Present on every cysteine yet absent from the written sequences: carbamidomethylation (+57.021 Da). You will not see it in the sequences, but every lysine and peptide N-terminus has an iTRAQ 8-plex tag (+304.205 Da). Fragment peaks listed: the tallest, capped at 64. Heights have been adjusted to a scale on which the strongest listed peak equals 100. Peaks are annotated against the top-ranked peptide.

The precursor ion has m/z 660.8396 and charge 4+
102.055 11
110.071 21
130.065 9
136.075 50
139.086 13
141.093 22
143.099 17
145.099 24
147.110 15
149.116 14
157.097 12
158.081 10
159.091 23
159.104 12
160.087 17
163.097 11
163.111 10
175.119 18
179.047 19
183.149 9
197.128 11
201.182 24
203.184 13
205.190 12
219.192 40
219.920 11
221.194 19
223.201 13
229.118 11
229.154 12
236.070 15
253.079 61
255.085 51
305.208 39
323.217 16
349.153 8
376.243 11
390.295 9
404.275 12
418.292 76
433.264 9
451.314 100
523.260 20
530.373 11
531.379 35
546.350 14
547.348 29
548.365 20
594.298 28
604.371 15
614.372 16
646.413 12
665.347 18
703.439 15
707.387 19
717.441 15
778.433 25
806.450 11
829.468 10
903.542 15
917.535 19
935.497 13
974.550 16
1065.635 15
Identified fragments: 175.12 is y1 +R | 523.26 is y4 +YNA | 594.30 is y5 +A | 707.39 is y6 +L | 806.45 is y7 +V | 935.50 is y8 +E | 418.29 is b1 +L | 531.38 is b2 +L | 717.44 is b4 +AD | 974.55 is b6 +EQ | 390.30 is a1 | 102.06 is immonium E | 136.08 is immonium Y
Proposed peptide: LLADEQEDDATSIEVLAYNAR 0.99
Chemical formula: C106[13C]7H182N29[15N]O42; Theoretical neutral mass: 2639.3233 Da; Mass error: +2.3 ppm; Protein match: Laminin subunit gamma-1 (C7M84_012048, A0A3R7NXU5); Residues: 855-875; Order not shown by the fragments: A3-D4, E5-Q6, E7-I13, Y18-A20

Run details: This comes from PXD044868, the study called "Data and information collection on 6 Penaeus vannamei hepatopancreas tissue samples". The sample originates from Penaeus vannamei. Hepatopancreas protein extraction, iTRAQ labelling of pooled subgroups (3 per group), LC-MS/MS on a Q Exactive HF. Sample conditions: material: hepatopancreas; treatment: white spot syndrome virus infection; time: 12 h post infection. The protein sample was treated with trypsin for digestion. The mass spectrometer used for acquisition was Q Exactive HF.